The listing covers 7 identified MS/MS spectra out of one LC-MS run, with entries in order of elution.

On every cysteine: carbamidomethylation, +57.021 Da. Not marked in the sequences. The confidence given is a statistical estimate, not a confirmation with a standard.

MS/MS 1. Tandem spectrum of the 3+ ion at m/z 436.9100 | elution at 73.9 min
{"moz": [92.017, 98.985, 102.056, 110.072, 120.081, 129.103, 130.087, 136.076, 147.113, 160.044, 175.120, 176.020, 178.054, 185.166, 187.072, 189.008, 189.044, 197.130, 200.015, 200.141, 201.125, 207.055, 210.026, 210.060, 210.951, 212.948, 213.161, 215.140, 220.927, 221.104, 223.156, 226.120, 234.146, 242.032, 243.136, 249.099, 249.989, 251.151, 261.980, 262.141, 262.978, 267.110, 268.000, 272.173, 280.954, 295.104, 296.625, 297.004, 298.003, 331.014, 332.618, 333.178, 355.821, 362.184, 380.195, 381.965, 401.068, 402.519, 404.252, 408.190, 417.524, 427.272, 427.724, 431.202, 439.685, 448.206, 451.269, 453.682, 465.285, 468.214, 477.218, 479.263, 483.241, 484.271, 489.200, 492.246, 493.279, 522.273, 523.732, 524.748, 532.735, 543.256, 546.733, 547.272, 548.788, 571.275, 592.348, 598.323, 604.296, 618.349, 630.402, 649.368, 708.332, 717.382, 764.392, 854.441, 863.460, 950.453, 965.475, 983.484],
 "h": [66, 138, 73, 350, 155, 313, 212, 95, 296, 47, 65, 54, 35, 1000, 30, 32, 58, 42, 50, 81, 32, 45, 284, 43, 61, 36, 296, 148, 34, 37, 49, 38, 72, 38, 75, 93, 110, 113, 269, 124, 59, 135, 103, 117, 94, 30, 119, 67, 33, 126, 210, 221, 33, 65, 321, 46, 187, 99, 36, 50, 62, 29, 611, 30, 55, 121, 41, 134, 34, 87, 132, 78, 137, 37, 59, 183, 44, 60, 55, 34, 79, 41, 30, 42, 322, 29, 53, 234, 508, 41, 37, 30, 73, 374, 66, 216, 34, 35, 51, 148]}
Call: IVIEHLGVDADK (near certain)
Theoretical neutral mass: 1307.7085 Da; Matched intensity: 60%; Cleavages seen: 11 of 11; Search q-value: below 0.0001
Peak identities:
147.11 y1
262.14 y2
333.18 y3
448.21 y4
547.27 y5
604.30 y6
717.38 y7
854.44 y8
427.72 y8^2+
983.48 y9
492.25 y9^2+
548.79 y10^2+
598.32 y11^2+
213.16 b2
592.35 b5
129.10 y1-H2O
130.09 y1-NH3
965.48 y9-H2O
483.24 y9-H2O^2+
185.17 a2
187.07 internal-DA
215.14 internal-IE-CO
223.16 internal-HL-CO
243.14 internal-IE
249.10 internal-EH-H2O
251.15 internal-HL
267.11 internal-EH
362.18 internal-IEH-H2O
380.20 internal-IEH
479.26 internal-VIEH
493.28 internal-IEHL
102.06 Imm-E
110.07 Imm-H

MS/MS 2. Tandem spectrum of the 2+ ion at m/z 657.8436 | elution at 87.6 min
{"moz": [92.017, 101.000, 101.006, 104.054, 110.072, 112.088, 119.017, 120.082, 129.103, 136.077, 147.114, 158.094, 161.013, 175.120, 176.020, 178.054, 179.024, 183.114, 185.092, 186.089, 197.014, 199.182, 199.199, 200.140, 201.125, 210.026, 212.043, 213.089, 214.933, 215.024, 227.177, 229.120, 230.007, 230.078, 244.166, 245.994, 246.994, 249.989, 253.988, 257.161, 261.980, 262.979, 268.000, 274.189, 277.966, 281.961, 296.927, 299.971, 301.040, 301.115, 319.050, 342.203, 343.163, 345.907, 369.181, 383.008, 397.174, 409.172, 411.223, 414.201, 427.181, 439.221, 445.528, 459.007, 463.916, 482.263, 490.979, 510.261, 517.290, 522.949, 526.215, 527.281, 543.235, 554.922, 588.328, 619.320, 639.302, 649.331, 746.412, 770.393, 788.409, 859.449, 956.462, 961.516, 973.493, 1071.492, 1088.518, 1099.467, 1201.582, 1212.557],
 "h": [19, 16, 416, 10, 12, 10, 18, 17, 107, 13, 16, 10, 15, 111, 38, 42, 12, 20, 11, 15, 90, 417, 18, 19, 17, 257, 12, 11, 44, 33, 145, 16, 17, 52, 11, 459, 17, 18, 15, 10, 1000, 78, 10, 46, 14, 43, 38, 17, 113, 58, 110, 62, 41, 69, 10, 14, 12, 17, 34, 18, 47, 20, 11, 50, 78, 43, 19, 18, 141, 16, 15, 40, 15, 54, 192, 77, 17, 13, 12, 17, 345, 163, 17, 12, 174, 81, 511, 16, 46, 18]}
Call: LLDNAEAAGWVR (near certain)
Theoretical neutral mass: 1313.6728 Da; Matched intensity: 40%; Cleavages seen: 8 of 11; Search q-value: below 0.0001
Peak identities:
175.12 y1
274.19 y2
517.29 y4
588.33 y5
788.41 y7
859.45 y8
973.49 y9
1088.52 y10
227.18 b2
342.20 b3
527.28 b5
158.09 y1-NH3
257.16 y2-NH3
770.39 y7-H2O
956.46 y9-NH3
1071.49 y10-NH3
439.22 b4-NH3
510.26 b5-NH3
639.30 b6-NH3
199.18 a2
649.33 p-NH3^2+
301.12 internal-DNA
343.16 internal-LDN
414.20 internal-LDNA
112.09 Imm-R-NH3

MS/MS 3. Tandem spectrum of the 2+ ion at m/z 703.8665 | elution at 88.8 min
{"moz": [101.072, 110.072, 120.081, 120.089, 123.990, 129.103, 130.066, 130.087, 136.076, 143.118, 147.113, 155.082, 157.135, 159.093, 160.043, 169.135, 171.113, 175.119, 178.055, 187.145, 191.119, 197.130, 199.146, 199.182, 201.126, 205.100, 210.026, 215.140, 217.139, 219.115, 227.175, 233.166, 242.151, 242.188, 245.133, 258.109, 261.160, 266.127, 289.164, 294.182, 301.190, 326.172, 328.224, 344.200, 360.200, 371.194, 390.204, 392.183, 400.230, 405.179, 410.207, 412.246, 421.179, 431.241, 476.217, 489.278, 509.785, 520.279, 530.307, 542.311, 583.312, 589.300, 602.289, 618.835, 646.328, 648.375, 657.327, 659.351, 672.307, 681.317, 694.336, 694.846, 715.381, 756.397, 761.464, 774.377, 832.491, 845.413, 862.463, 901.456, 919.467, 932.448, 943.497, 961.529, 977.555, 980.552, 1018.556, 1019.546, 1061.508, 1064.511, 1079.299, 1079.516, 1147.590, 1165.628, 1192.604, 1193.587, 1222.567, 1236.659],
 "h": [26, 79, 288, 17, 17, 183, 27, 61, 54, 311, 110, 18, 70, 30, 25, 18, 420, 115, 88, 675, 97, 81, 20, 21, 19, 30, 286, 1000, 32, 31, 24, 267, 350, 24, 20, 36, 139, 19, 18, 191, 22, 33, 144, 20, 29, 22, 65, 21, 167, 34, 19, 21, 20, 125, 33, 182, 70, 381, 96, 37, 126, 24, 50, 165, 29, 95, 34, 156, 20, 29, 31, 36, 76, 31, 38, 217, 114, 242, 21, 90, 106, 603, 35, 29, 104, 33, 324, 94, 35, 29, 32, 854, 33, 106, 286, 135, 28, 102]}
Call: TLIFSADEVAANR (near certain)
Theoretical neutral mass: 1405.7201 Da; Matched intensity: 47%; Cleavages seen: 11 of 12; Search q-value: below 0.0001
Peak identities:
175.12 y1
289.16 y2
360.20 y3
431.24 y4
530.31 y5
659.35 y6
774.38 y7
845.41 y8
932.45 y9
1079.52 y10
1192.60 y11
215.14 b2
328.22 b3
1061.51 y10-H2O
197.13 b2-H2O
187.15 a2
199.18 internal-LI-CO
227.18 internal-LI
233.17 internal-IF-CO
261.16 internal-IF
371.19 internal-EVAA
120.08 Imm-F
Probably mixed in: AVAFGEALKPEFK/2 at m/z 703.89, with y1 147.11, b2 171.11, b3 242.15, y2 294.18, y4 520.28, y5 648.38, y6 761.46, y7 832.49, y9 1018.56, y10 1165.63

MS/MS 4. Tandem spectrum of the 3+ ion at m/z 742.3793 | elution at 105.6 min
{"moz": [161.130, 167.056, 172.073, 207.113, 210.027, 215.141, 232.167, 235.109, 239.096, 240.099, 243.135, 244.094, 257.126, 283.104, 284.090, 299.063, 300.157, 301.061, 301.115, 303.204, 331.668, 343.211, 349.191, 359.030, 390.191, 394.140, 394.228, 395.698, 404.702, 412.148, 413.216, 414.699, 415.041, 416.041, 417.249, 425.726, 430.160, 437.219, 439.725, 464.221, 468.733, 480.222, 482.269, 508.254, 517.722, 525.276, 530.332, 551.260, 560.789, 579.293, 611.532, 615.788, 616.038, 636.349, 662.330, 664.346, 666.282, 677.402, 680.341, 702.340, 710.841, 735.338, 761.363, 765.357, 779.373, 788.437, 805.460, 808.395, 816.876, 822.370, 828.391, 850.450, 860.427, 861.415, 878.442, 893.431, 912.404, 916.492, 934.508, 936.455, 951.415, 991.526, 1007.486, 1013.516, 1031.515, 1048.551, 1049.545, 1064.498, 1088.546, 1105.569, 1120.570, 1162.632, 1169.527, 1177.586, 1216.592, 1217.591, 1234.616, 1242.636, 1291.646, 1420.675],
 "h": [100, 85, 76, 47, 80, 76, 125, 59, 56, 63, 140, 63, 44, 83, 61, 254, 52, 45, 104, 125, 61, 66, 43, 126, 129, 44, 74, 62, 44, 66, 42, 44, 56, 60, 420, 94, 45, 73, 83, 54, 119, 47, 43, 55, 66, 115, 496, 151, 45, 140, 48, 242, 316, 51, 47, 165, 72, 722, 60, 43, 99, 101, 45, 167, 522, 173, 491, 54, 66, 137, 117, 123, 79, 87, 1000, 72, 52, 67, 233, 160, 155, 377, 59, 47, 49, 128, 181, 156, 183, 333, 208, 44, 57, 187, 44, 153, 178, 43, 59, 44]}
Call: HVAEAATQQLLLQSGDVDMAK (very likely)
Theoretical neutral mass: 2224.1158 Da; Matched intensity: 13%; Cleavages seen: 12 of 20; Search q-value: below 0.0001
Peak identities:
349.19 y3
464.22 y4
735.34 y7
822.37 y8
437.22 b4
508.25 b5
579.29 b6
680.34 b7
808.40 b8
404.70 b8^2+
936.46 b9
468.73 b9^2+
1049.55 b10
525.28 b10^2+
1162.63 b11
636.35 y12-H2O^2+
850.45 y16-H2O^2+
662.33 b7-H2O
331.67 b7-H2O^2+
395.70 b8-H2O^2+

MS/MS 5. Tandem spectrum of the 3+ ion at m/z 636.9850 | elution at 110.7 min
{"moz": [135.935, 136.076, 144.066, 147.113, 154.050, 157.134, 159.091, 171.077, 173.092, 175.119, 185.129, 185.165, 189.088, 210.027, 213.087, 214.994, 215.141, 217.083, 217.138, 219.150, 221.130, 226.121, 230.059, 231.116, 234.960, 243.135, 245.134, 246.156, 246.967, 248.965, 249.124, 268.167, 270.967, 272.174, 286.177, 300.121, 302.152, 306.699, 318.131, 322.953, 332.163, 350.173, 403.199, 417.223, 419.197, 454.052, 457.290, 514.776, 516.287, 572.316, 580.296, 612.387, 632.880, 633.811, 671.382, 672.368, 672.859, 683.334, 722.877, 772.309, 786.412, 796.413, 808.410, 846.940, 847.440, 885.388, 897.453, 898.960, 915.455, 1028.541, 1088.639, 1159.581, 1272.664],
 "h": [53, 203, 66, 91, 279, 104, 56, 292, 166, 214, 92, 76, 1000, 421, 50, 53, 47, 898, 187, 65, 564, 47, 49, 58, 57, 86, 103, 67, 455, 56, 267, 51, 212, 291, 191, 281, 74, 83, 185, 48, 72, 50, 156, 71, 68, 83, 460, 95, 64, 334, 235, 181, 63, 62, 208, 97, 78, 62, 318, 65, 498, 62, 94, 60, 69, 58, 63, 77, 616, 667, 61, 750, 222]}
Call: SETFTALMLEDVDGKPR (near certain)
Theoretical neutral mass: 1907.9299 Da; Matched intensity: 70%; Cleavages seen: 13 of 16; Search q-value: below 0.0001
Peak identities:
175.12 y1
272.17 y2
457.29 y4
572.32 y5
671.38 y6
786.41 y7
915.46 y8
1028.54 y9
514.78 y9^2+
1159.58 y10
580.30 y10^2+
1272.66 y11
722.88 y13^2+
796.41 y14^2+
846.94 y15^2+
217.08 b2
318.13 b3
897.45 y8-H2O
300.12 b3-H2O
189.09 a2
157.13 internal-AL-CO
173.09 internal-TA
185.13 internal-AL
215.14 internal-LE-CO
217.14 internal-LM-CO
221.13 internal-TF-CO
231.12 internal-TF-H2O
243.14 internal-LE
245.13 internal-LM
249.12 internal-TF
268.17 internal-TAL-H2O
286.18 internal-TAL
332.16 internal-TFT-H2O
350.17 internal-TFT
847.44 y15^2+ 13C

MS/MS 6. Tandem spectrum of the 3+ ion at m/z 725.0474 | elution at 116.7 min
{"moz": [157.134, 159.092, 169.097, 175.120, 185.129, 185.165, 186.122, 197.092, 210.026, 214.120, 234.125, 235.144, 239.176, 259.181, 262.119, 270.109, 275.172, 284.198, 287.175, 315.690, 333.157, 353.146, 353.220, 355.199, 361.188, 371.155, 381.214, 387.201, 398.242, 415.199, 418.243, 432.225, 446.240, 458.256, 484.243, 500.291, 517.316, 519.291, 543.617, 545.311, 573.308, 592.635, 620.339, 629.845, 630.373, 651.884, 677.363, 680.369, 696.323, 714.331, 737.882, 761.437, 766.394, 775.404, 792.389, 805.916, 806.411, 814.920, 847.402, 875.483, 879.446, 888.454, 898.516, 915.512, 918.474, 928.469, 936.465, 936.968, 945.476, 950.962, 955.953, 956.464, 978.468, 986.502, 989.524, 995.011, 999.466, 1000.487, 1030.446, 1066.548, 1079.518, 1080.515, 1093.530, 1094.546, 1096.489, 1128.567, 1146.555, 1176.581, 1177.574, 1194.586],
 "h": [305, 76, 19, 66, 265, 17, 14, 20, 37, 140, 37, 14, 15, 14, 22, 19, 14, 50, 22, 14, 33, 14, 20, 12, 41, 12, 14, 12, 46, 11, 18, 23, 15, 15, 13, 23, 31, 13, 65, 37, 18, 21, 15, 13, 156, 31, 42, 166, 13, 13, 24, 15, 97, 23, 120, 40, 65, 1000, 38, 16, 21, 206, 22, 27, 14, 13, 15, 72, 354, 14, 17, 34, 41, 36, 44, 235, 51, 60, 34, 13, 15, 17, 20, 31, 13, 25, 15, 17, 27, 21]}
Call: AIVNFPGDTITEGLDGLRER (near certain)
Theoretical neutral mass: 2172.1175 Da; Matched intensity: 73%; Cleavages seen: 13 of 19; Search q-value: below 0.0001
Peak identities:
175.12 y1
287.18 y4^2+
630.37 y5
315.69 y5^2+
915.51 y8
458.26 y8^2+
573.31 y10^2+
629.85 y11^2+
680.37 y12^2+
737.88 y13^2+
766.39 y14^2+
814.92 y15^2+
888.45 y16^2+
945.48 y17^2+
995.01 y18^2+
185.13 b2
284.20 b3
398.24 b4
545.31 b5
1128.57 y10-NH3
805.92 y15-H2O^2+
806.41 y15-NH3^2+
879.45 y16-H2O^2+
936.47 y17-H2O^2+
936.97 y17-NH3^2+
986.50 y18-NH3^2+
381.21 b4-NH3
157.13 a2
517.32 a5
214.12 internal-VN
234.13 internal-NF-CO
262.12 internal-NF
270.11 internal-PGD
361.19 internal-VNF
484.24 internal-PGDTI

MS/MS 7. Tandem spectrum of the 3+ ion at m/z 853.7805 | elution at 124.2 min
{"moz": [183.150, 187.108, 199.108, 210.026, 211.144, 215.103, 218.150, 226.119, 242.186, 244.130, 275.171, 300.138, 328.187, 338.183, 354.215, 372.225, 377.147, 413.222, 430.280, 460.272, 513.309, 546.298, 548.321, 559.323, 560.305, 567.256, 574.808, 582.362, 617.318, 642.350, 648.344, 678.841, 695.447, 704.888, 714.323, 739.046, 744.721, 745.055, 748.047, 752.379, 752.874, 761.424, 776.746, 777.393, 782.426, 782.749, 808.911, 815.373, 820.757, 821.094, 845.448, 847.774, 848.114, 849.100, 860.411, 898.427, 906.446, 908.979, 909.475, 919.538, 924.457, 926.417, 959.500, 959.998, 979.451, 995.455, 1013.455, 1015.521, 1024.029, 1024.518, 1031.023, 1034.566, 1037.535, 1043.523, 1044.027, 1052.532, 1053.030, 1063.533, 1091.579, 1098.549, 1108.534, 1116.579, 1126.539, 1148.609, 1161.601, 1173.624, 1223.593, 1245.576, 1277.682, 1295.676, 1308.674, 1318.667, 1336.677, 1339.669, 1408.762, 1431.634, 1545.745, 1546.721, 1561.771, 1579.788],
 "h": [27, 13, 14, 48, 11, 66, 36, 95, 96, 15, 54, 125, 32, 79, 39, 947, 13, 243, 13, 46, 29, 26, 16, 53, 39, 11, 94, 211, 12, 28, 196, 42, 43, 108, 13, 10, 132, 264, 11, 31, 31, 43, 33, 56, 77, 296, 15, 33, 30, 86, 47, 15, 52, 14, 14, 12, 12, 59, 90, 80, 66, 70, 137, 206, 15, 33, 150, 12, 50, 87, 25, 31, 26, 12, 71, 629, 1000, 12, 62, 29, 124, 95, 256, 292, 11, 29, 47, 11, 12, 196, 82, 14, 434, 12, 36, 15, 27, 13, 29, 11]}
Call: VDLKGETLSIFGPWRGEDEALAR (near certain)
Theoretical neutral mass: 2558.3129 Da; Matched intensity: 37%; Cleavages seen: 13 of 22; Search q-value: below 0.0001
Peak identities:
430.28 y4
559.32 y5
860.41 y8
678.84 y12^2+
752.38 y13^2+
808.91 y14^2+
908.98 y16^2+
959.50 y17^2+
1024.03 y18^2+
1052.53 y19^2+
1116.58 y20^2+
744.72 y20^3+
820.76 y22^3+
215.10 b2
328.19 b3
513.31 b5
642.35 b6
1043.52 y19-H2O^2+
1044.03 y19-NH3^2+
187.11 a2
847.77 p-H2O^3+
848.11 p-NH3^3+
745.06 y20^3+ 13C
752.87 y13^2+ 13C
821.09 y22^3+ 13C
909.48 y16^2+ 13C
960.00 y17^2+ 13C
1053.03 y19^2+ 13C

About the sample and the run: The peptides result from digestion with trypsin. MS used: Q Exactive.